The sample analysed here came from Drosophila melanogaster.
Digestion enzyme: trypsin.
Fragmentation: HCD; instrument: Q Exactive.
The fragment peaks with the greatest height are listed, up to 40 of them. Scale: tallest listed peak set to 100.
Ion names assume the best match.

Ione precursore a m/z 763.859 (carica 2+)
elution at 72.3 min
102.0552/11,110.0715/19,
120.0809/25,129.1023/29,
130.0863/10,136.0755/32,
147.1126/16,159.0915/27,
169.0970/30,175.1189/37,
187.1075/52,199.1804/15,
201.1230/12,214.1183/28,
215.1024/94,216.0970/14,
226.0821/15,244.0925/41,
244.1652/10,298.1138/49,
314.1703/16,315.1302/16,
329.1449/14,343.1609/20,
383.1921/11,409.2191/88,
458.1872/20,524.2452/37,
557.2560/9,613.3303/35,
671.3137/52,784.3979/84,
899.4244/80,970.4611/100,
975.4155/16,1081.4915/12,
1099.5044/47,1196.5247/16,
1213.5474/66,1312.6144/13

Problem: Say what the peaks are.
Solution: 175.1189: y1 | 409.2191: y3 | 524.2452: y4 | 671.3137: y5 | 784.3979: y6 | 899.4244: y7 | 970.4611: y8 | 1099.5044: y9 | 1213.5474: y10 | 1312.6144: y11 | 215.1024: b2 | 314.1703: b3 | 557.2560: b5 | 1081.4915: y9-H2O | 1196.5247: y10-NH3 | 187.1075: a2 | 214.1183: internal-VN | 216.0970: internal-NE-CO | 226.0821: internal-NE-H2O | 244.0925: internal-NE | 315.1302: internal-NEA | 329.1449: internal-DVN | 343.1609: internal-VNE | 458.1872: internal-DVNE | 102.0552: imm. E | 120.0809: imm. F

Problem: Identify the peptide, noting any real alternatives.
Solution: VDVNEADLFDSFR
Match confidence: 0.99

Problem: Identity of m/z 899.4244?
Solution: m/z 899.4244 is identified as y7, representing the last 7 residues (DLFDSFR), charge 1+.